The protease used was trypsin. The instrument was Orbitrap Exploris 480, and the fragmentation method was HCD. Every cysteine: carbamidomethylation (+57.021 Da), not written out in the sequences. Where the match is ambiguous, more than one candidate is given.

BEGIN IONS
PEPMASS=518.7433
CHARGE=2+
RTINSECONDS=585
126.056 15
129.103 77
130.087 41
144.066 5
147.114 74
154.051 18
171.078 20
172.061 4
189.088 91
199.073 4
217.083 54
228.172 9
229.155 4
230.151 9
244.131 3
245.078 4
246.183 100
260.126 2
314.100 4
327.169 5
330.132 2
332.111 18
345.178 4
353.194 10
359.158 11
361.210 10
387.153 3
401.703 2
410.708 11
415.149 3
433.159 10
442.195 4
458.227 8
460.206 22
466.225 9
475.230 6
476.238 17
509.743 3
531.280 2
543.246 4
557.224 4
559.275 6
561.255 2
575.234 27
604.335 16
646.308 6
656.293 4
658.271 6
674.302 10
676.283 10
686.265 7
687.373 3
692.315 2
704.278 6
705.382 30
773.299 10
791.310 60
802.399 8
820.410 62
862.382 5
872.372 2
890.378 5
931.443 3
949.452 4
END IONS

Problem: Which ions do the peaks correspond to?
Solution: y1 = 147.114, y2 = 246.183, y3 = 361.210, y4 = 476.238, y5 = 604.335, y6 = 705.382, y6²⁺ = 353.194, y7 = 820.410, y7²⁺ = 410.708, y8 = 949.452, y8²⁺ = 475.230, b2 = 217.083, b3 = 332.111, b4 = 433.159, b5 = 561.255, b6 = 676.283, b7 = 791.310, b8 = 890.378, y1-H2O = 129.103, y1-NH3 = 130.087, y2-H2O = 228.172, y2-NH3 = 229.155, y4-H2O = 458.227, y6-H2O = 687.373, y7-H2O = 802.399, y7-H2O²⁺ = 401.703, y8-H2O = 931.443, y8-H2O²⁺ = 466.225, b2-H2O = 199.073, b3-H2O = 314.100, b4-H2O = 415.149, b5-H2O = 543.246, b6-H2O = 658.271, b6-NH3²⁺ = 330.132, b7-H2O = 773.299, b7-H2O²⁺ = 387.153, b8-H2O = 872.372, a2 = 189.088, a8 = 862.382, p-H2O²⁺ = 509.743, int TK = 230.151, int KD = 244.131, int ED = 245.078, int DTK-H2O = 327.169, int DTK = 345.178, int KDD = 359.158, int DTKD = 460.206

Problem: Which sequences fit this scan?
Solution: SEDTKDDVK
Probability: 0.99

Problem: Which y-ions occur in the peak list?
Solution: y1, y2, y3, y4, y5, y6, y7 and y8.

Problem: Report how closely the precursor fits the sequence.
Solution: That is an error of 0.0 ppm, since the calculated m/z is 518.7433.

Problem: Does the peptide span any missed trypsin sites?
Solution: 1, after K5.

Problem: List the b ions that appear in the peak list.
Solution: b2, b3, b4, b5, b6, b7 and b8.